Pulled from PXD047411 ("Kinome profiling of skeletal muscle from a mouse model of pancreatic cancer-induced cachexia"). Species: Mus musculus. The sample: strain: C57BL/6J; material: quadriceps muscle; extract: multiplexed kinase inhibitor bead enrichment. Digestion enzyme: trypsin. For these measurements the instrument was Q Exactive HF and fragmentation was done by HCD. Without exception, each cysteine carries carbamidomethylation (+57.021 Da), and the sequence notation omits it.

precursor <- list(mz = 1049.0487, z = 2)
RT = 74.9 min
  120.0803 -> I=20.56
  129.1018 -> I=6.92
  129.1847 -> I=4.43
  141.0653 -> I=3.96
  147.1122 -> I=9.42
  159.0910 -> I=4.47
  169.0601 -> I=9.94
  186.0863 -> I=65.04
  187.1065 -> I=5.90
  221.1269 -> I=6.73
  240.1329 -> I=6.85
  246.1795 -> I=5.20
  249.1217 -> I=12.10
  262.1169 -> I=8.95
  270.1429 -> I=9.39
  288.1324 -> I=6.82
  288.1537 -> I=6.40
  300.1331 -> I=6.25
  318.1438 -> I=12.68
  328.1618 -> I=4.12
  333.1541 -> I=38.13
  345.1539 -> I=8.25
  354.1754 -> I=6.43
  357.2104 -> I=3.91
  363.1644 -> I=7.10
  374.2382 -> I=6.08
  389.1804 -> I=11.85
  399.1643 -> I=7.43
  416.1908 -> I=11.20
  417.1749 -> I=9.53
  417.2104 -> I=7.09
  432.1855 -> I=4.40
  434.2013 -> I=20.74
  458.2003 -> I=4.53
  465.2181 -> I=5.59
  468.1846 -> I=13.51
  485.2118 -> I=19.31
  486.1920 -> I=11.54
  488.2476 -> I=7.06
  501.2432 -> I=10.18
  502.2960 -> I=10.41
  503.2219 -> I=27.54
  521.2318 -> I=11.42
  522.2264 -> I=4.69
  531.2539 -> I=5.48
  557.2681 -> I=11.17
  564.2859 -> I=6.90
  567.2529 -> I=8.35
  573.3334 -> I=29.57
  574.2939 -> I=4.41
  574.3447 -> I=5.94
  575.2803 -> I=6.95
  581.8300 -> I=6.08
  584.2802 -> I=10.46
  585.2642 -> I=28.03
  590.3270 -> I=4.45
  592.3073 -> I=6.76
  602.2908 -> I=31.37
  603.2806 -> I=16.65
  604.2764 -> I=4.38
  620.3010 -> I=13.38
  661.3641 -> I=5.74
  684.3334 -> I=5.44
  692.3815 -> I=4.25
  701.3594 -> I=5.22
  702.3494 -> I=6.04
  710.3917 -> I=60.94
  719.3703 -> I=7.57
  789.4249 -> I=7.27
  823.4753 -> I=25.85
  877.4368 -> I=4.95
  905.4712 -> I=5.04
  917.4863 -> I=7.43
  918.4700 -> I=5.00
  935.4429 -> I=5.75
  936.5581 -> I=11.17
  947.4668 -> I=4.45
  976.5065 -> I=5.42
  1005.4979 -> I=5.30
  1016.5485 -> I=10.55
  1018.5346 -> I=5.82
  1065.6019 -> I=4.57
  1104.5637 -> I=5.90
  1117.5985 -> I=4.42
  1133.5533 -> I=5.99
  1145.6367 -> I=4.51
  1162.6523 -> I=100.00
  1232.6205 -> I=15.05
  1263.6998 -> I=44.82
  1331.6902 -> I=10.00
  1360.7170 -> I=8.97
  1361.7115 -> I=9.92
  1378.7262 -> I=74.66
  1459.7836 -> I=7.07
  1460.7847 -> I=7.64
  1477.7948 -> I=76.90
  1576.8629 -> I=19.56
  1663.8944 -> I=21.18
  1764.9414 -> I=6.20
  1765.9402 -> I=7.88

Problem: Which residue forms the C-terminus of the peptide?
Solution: It is lysine (K).

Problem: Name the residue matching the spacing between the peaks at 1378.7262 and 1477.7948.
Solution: The peaks are 99.0686 apart, matching valine (V) with residue mass 99.0684.

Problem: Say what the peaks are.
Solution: 147.11 is y1 +K, 246.18 is y2 +V, 374.24 is y3 +Q, 502.30 is y4 +Q, 573.33 is y5 +A, 710.39 is y6 +H, 823.48 is y7 +I, 936.56 is y8 +I, 1065.60 is y9 +E, 1162.65 is y10 +P, 581.83 is y10++, 1263.70 is y11 +T, 1378.73 is y12 +D, 1477.79 is y13 +V, 1576.86 is y14 +V, 1663.89 is y15 +S, 1764.94 is y16 +T, 186.09 is b2 +AN, 333.15 is b3 +F, 434.20 is b4 +T, 521.23 is b5 +S, 620.30 is b6 +V, 719.37 is b7 +V, 935.44 is b9 +DT, 129.10 is y1-H2O, 357.21 is y3-NH3, 1145.64 is y10-NH3, 1360.72 is y12-H2O, 1361.71 is y12-NH3, 1459.78 is y13-H2O, 169.06 is b2-NH3, 416.19 is b4-H2O, 417.17 is b4-NH3, 503.22 is b5-H2O, 602.29 is b6-H2O, 603.28 is b6-NH3, 701.36 is b7-H2O, 702.35 is b7-NH3, 592.31 is a6, 187.11 is internal SV, 221.13 is internal FT-CO, 249.12 is internal FT, 262.12 is internal NF, 270.14 is internal TSV-H2O, 288.15 is internal TSV, 328.16 is internal AQQ, 345.15 is internal NFT-H2O, 363.16 is internal NFT, 465.22 is internal HAQQ, 590.33 is internal PEIIH, 661.36 is internal PEIIHA, 120.08 is imm. F, 1460.78 is y13-H2O M+1, 1765.94 is y16 M+1

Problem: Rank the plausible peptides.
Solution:
1. ANFTSVVDTPEIIHAQQVK	near certain